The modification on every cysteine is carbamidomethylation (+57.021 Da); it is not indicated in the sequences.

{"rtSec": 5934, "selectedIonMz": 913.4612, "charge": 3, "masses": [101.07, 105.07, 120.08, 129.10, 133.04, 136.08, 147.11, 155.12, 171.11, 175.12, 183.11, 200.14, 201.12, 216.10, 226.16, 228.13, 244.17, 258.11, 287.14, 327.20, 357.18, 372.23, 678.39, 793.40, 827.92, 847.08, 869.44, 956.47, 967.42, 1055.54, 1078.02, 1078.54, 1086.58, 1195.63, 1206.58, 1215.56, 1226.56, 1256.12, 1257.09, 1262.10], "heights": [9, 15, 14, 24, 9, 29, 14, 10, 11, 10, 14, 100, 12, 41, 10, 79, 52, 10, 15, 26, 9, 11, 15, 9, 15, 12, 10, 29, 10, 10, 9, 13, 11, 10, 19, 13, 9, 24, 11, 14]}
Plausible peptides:
1) NIVEQAAVRDVQEACVYDGYTLPK [probable, 90%]
Calculated monoisotopic mass: 2737.3381 Da
Mass error: +8.6 ppm
Bond coverage: 11 of 23
Organism: Marchantia polymorpha
Neutral mass: 2737.362 Da
Fragment annotation:
imm(Q)	101.07
y1-H2O	129.10
imm(C(cam))	133.04
imm(Y)	136.08
y1	147.11
int(AV)	171.11
a2	200.14
y2-H2O	226.16
b2	228.13
y2	244.17
int(EQ)	258.11
b3	327.20
int(VEQ)	357.18
y6	678.39
y7	793.40
y8	956.47
y9	1055.54
y19^2+	1078.02
b11	1195.63
y21^2+	1206.58
y10	1215.56
y22^2+	1256.12

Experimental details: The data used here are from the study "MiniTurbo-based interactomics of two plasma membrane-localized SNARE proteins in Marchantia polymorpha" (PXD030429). The material is from Marchantia polymorpha. Proteolysis: trypsin. Instrument: Q Exactive (fragmentation by HCD).